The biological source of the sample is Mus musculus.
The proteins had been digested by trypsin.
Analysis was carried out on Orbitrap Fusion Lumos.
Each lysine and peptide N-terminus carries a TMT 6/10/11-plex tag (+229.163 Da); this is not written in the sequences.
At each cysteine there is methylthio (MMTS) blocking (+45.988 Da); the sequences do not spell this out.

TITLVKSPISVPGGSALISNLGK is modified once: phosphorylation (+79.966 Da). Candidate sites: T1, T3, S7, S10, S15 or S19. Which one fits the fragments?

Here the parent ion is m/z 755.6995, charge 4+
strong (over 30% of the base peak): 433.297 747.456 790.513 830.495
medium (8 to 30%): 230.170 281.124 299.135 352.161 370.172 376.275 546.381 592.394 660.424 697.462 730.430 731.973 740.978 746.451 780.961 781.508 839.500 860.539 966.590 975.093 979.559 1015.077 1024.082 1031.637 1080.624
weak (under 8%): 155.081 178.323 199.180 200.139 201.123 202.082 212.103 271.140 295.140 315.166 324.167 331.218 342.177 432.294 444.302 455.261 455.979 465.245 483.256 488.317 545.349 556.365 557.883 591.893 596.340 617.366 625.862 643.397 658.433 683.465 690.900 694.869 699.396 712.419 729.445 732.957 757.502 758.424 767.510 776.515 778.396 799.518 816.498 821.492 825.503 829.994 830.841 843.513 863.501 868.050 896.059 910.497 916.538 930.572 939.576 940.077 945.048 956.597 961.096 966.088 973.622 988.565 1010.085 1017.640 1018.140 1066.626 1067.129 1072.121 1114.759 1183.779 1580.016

The site is S7, that is, TITLVKS(ph)PISVPGGSALISNLGK. A modification at S7 accounts for b9^2 at 746.451 and y15^2 at 821.492, whereas one at S10 does not. Supporting ion data: b6^2 at 557.883, b4 at 658.433 and b5 at 757.502. Fit: S7, not T3. The signal assigned to b6^2 at 557.883, b4 at 658.433 and b5 at 757.502 is compatible with S7 and not with T1.

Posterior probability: 99%
Fragment assignments: y1 at 376.275; y2 at 433.297; y3 at 546.381; y4 at 660.424; y5 at 747.456; y6 at 860.539; y7 at 973.622; y15^2 at 821.492; b1 at 331.218; b2 at 444.302; b3 at 545.349; b4 at 658.433; b5 at 757.502; b6 at 1114.759; b6^2 at 557.883; b9^2 at 746.451; b11^2 at 839.500; b13^2 at 916.538; b14^2 at 945.048; b15^2 at 988.565; b16^2 at 1024.082; b17^2 at 1080.624; y4-NH3 at 643.397; y5-H2O at 729.445; y5-NH3 at 730.430; y6-NH3 at 843.513; y7-NH3 at 956.597; b7-H3PO4 at 1183.779; b7-H3PO4^2 at 592.394; b9-H3PO4^2 at 697.462; b10-H3PO4^2 at 740.978; b10-H2O^2 at 780.961; b11-H3PO4 at 1580.016; b11-H3PO4^2 at 790.513; b11-H2O^2 at 830.495; b14-H3PO4^2 at 896.059; b15-H3PO4^2 at 939.576; b15-H2O^2 at 979.559; b16-H3PO4^2 at 975.093; b16-H2O^2 at 1015.077; b17-H3PO4^2 at 1031.637; b17-NH3^2 at 1072.121; PG internal at 155.081; IS internal at 201.123; SN internal at 202.082; PGG internal at 212.103; PGGS internal at 299.135; ISN internal at 315.166; PGGSA internal at 370.172; PGGSAL internal at 483.256; tag ion at 230.170; b15-H3PO4^2+i at 940.077